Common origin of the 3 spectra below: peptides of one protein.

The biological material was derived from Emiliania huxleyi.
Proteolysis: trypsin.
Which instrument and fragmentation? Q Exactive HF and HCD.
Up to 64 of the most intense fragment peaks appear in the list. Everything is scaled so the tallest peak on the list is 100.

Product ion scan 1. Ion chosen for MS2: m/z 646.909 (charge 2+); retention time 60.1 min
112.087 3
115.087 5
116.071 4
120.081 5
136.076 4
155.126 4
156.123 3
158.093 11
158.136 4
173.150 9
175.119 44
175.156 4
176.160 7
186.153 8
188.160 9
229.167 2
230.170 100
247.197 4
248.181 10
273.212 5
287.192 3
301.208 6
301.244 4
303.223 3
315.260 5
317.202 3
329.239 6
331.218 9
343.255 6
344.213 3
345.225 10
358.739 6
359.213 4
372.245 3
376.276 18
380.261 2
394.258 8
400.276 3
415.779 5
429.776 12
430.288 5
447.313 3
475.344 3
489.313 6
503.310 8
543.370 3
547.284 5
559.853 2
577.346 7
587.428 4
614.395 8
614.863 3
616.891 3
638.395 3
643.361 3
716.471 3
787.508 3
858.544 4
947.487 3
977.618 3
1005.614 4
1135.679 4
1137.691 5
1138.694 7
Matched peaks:
112.087	immonium R-NH3
120.081	immonium F
158.093	y1-NH3
175.119	y1
230.170	intact tag
429.776	b4++
503.310	b5++
559.853	b6++
577.346	y5
587.428	b1
638.395	precursor-NH3++
716.471	b2
787.508	b3
858.544	b4
977.618	a5
1005.614	b5
First choice: [+229.1629]-K[+229.1629]EAAFLR
Confidence: 0.95

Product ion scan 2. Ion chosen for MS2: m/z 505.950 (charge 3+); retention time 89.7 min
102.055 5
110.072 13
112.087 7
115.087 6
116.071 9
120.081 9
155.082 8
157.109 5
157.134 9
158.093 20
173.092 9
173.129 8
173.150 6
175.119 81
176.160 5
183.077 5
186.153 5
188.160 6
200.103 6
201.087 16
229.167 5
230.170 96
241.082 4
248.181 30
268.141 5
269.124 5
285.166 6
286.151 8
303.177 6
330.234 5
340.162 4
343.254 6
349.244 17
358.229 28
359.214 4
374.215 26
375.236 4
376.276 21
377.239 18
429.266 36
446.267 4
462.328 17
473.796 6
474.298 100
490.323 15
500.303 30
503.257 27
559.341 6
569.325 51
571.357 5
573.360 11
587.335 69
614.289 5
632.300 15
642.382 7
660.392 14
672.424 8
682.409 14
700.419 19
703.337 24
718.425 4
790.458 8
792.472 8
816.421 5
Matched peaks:
102.055	immonium E
112.087	immonium R-NH3
157.109	y1-H2O
158.093	y1-NH3
173.092	internal-AE-CO
175.119	y1
183.077	internal-AE-H2O
200.103	internal-AQ
201.087	internal-AE
230.170	intact tag
285.166	y2-H2O
286.151	y2-NH3
303.177	y2
330.234	a1
358.229	b1
374.215	y3
429.266	b2
500.303	b3
503.257	y4
559.341	a4
569.325	b4-H2O
587.335	b4
614.289	y5-H2O
632.300	y5
672.424	a5
682.409	b5-H2O
700.419	b5
703.337	y6
816.421	y7
First choice: [+229.1629]-QAASIIAEEAQR
Confidence: 0.99

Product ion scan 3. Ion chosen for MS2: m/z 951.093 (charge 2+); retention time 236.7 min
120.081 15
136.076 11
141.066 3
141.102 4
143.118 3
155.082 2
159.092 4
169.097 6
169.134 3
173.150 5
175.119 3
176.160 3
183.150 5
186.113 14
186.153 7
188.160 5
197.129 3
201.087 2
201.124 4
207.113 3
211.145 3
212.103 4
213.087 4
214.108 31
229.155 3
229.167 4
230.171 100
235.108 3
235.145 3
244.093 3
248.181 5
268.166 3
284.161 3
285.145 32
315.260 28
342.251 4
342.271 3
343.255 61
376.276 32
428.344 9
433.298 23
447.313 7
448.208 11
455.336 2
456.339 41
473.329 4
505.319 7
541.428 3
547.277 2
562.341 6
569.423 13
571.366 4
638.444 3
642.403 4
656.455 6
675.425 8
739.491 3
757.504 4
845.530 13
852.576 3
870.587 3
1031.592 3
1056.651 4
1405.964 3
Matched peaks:
201.124	internal-IS
230.171	intact tag
244.093	internal-ADG
315.260	a1
343.255	b1
376.276	y1
428.344	a2
433.298	y2
456.339	b2
541.428	a3
562.341	y3
569.423	b3
638.444	b4-H2O
656.455	b4
675.425	y4
739.491	b5-H2O
757.504	b5
845.530	y6
852.576	b6-H2O
870.587	b6
1031.592	y8
1056.651	b8
First choice: [+229.1629]-LIISTLADGILEGK[+229.1629]
Confidence: 0.99

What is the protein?
Small ribosomal subunit protein uS2c (rps2, Q4G3A3).

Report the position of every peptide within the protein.
QAASIIAEEAQR (75-86), KEAAFLR (132-138), LIISTLADGILEGK (212-225).

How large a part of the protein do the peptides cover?
33 of the 229 residues, or 14%.